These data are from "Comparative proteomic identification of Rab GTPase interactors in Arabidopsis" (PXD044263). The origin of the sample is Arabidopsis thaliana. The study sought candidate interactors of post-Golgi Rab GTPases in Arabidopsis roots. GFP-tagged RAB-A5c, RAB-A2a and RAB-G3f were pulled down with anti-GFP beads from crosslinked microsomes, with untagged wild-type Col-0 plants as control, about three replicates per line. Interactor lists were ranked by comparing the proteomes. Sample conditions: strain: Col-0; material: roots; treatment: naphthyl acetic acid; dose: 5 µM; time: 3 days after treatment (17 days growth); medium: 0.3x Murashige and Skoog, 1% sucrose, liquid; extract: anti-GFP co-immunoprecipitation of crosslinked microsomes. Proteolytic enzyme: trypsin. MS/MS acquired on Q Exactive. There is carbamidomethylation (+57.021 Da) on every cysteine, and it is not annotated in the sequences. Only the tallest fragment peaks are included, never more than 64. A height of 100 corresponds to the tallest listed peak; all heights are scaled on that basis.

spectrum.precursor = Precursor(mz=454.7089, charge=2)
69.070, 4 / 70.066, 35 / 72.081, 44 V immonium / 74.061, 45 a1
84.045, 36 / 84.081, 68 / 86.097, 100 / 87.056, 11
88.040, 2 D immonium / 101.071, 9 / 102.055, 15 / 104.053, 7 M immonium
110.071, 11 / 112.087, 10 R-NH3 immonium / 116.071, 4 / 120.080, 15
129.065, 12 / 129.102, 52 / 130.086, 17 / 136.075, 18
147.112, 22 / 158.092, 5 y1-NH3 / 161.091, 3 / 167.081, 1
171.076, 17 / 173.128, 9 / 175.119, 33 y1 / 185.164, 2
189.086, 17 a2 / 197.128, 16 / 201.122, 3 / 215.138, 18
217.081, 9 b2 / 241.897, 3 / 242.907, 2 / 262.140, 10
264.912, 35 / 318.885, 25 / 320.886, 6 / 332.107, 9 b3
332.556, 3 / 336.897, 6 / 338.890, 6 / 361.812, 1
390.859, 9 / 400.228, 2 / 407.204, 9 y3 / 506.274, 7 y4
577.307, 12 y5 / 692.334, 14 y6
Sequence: TDDAVTMR (almost certain)
Modified residues: none
Theoretical neutral mass: 907.4069 Da
Share of listed intensity explained: 27%
Measured neutral mass: 907.403 Da
Order taken from the database: T1-D2, T6-M7